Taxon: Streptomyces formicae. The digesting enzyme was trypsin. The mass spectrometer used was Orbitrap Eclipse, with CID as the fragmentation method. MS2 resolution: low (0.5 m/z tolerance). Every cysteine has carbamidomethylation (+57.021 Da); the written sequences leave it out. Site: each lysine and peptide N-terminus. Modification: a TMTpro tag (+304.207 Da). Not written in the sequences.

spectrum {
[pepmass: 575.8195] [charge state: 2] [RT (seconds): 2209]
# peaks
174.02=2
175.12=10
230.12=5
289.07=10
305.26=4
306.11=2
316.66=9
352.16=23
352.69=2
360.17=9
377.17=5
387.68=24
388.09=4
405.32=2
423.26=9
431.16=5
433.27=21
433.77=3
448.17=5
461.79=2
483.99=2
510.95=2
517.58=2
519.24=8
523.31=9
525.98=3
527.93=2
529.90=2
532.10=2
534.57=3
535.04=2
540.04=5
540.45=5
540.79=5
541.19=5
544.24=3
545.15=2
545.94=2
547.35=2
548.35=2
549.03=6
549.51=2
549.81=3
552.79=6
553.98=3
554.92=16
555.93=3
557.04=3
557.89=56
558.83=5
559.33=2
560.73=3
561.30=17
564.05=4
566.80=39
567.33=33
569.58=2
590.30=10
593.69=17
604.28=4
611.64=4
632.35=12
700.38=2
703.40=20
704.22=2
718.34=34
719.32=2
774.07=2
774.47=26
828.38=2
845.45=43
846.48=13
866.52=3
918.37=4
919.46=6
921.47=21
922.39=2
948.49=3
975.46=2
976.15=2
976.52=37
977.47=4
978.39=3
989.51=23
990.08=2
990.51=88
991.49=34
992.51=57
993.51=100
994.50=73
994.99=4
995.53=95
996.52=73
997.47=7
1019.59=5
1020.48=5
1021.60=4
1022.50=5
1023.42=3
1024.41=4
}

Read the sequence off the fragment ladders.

The precursor m/z of 575.8195 at charge 2+ translates to a neutral mass of 1149.624 Da.

y ladder, read from the C-terminal end, beginning with water plus a proton (19.018):
y1 175.12: +156.10 = R
y2 306.11: +130.99 = M
y3 377.17: +71.06 = A
y4 448.17: +71.00 = A
y5 519.24: +71.07 = A
y6 590.30: +71.06 = A
y7 718.34: +128.04 = Q
Step from the last y ion to MH+: 432.29 = Q with the terminal +304.21

b series read N-terminus first; origin at a proton (1.007):
b1 433.27: +432.26 = Q with the terminal +304.21
b2 561.30: +128.03 = Q
b3 632.35: +71.05 = A
b4 703.40: +71.05 = A
b5 774.47: +71.07 = A
b6 845.45: +70.98 = A
b7 976.52: +131.07 = M
MH+ less water exceeds the last b ion by 156.10, corresponding to R

Answer: the peptide is QQAAAAMR, with calculated mass 1149.625 Da.

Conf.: high
Peak labels:
* 845.45 = b6+
* 566.80 = prec-H2O++
* 976.52 = b7+
* 718.34 = y7+
* 774.47 = b5+
* 433.27 = b1+
* 703.40 = b4+
* 561.30 = b2+
* 846.48 = b6+ M+1
* 632.35 = b3+
* 590.30 = y6+
* 175.12 = y1+
* 289.07 = y2-NH3+
* 360.17 = y3-NH3+ or y7++
* 519.24 = y5+
* 448.17 = y4+
* 377.17 = y3+
* 431.16 = y4-NH3+
* 604.28 = a3+
* 977.47 = b7+ M+1
* 544.24 = b2-NH3+
* 948.49 = a7+
* 306.11 = y2+
* 405.32 = a1+
* 719.32 = y7+ M+1
* 828.38 = b6-NH3+
* 700.38 = y7-H2O+
* 704.22 = b4+ M+1